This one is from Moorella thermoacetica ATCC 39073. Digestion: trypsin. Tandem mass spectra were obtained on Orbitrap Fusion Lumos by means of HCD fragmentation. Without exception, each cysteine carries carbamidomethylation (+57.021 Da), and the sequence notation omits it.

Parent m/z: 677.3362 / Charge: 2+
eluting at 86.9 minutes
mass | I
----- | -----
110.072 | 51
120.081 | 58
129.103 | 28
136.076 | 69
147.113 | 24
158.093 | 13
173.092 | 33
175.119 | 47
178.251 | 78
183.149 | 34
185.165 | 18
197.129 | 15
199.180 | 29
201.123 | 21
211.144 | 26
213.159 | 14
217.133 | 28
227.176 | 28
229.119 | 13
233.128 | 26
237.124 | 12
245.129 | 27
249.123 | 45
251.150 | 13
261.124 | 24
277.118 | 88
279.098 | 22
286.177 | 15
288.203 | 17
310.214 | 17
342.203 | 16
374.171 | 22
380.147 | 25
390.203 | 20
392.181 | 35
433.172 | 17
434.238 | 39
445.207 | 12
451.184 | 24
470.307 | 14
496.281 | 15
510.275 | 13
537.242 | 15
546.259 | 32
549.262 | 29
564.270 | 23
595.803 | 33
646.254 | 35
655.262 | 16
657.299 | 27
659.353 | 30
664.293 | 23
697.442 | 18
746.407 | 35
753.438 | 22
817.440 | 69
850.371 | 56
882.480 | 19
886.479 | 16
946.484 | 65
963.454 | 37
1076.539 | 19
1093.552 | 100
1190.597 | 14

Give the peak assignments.
175.12 y1; 288.20 y2; 746.41 y6; 817.44 y7; 946.48 y8; 1093.55 y9; 1190.60 y10; 595.80 y10^2+; 261.12 b2; 537.24 b4; 158.09 y1-17; 1076.54 y9-17; 233.13 a2; 374.17 internal PFE; 445.21 internal PFEA; 120.08 immonium F; 136.08 immonium Y

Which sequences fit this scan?
YPFEASLEELR
How sure: firm, 99%
Close rivals: none
Probable co-eluting peptide: FEILWDDGTTR (2+), giving 277.12 b2; 390.20 b3; 434.24 y4; 549.26 y5; 664.29 y6; 850.37 y7; 963.45 y8